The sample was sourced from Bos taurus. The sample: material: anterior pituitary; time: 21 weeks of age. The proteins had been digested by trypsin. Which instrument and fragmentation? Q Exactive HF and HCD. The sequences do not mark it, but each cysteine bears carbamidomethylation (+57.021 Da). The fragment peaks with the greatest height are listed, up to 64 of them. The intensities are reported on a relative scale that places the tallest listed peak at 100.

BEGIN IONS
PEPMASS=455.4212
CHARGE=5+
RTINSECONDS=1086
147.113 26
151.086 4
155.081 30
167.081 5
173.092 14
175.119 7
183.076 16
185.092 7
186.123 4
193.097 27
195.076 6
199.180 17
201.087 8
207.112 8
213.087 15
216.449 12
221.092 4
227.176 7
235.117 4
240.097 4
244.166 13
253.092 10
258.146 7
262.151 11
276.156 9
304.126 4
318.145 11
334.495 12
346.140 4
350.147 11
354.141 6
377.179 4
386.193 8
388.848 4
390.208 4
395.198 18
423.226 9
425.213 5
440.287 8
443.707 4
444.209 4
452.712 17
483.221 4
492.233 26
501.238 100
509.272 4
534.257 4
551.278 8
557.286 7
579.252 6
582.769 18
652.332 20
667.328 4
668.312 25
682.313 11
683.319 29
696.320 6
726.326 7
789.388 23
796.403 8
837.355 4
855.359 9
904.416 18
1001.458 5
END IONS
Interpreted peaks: {"y1 +R": 175.119, "y2 +S": 262.151, "y3 +D": 377.179, "y6 +PGH": 668.312, "b2 +GY": 221.092, "b11++": 551.278, "y8-NH3++": 444.209, "a2": 193.097}
Suggested sequence: GYLGPPHQGPPMHHVPGHDSR [probable, 90%]
Modifications: none
Molecular formula: C100H145N33O27S
Calculated monoisotopic mass: 2272.0708 Da
Intensity explained: 12%
Source protein: Cleavage stimulation factor subunit 2 (CSTF2, Q8HXM1)
Protein positions: 345-365
Order not shown by the fragments: G1-Y2, L3-P11, M12-V15, P16-H18
Likely also present: EAYPDHTQFEK/3 at m/z 455.54, with y1 147.113, b2 201.087, y2 276.156, y3 423.226, y5 652.332, y6 789.388, y7 904.416